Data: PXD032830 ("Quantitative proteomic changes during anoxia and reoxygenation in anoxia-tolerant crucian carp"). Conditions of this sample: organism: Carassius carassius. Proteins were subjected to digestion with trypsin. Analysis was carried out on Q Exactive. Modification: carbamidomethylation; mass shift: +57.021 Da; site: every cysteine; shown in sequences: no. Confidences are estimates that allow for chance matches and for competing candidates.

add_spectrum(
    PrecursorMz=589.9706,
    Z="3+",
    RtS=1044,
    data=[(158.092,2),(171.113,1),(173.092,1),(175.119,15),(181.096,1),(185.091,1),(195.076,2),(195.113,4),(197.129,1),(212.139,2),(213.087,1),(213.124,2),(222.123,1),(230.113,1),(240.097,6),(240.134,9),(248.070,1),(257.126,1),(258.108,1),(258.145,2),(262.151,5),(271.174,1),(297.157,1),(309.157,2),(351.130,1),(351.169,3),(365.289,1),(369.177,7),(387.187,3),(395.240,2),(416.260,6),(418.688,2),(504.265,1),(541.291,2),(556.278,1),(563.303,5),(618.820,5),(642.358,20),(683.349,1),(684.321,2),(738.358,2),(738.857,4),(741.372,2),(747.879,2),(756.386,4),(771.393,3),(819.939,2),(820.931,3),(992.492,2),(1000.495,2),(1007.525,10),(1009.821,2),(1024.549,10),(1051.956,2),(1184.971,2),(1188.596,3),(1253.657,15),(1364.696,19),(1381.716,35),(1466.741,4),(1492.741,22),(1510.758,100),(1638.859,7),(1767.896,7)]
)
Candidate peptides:
* (ac)-SKEQQTPREPEQLR - secure, 98%
Calculated monoisotopic mass: 1766.8911 Da
Bonds covered: 10 of 13
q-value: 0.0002
Measured neutral mass: 1766.890 Da
Annotation:
m/z 158.09: y1-NH3
m/z 175.12: y1
m/z 185.09: b3-H2O^2
m/z 230.11: internal QT
m/z 240.10: internal EQ-H2O
m/z 240.13: b2-H2O
m/z 257.13: internal QQ
m/z 258.11: internal EQ
m/z 258.15: b2
m/z 271.17: y2-NH3
m/z 369.18: b3-H2O
m/z 387.19: b3
m/z 416.26: y3
m/z 504.27: y8-NH3^2
m/z 563.30: y9^2
m/z 618.82: y10-NH3^2
m/z 642.36: y5
m/z 771.39: y6
m/z 819.94: y13^2
m/z 1007.53: y8-NH3
m/z 1024.55: y8
m/z 1253.66: y10
m/z 1364.70: y11-NH3
m/z 1381.72: y11
m/z 1492.74: y12-H2O
m/z 1510.76: y12
m/z 1638.86: y13
m/z 1767.90: parent